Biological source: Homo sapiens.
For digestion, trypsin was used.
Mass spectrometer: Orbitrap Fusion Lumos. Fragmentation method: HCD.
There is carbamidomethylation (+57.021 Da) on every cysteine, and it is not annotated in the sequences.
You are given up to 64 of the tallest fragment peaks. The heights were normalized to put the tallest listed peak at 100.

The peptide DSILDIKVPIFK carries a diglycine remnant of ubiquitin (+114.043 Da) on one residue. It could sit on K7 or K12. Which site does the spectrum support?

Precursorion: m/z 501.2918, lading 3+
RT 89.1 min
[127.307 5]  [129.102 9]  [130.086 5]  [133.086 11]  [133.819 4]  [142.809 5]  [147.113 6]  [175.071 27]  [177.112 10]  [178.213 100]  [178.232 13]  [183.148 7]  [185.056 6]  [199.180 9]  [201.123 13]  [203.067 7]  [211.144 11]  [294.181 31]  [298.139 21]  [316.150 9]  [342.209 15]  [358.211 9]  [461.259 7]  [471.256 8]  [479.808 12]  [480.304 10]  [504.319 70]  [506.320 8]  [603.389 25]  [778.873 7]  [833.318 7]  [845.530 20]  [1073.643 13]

The evidence from y2 at 294.181, y4 at 504.319 and y5 at 603.389 fits K7 and not K12. Result: site K7, DSILDIK(gg)VPIFK.

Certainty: 0.99
Matched peaks: y1 (147.113) | y2 (294.181) | y4 (504.319) | y5 (603.389) | y6 (845.530) | y7^2 (479.808) | y8 (1073.643) | b2 (203.067) | b3 (316.150) | y1-H2O (129.102) | y1-NH3 (130.086) | b2-H2O (185.056) | b3-H2O (298.139) | a2 (175.071) | internal PI-CO (183.148) | internal SI (201.123) | internal PI (211.144) | internal PIF (358.211) | internal DIK(gg) (471.256)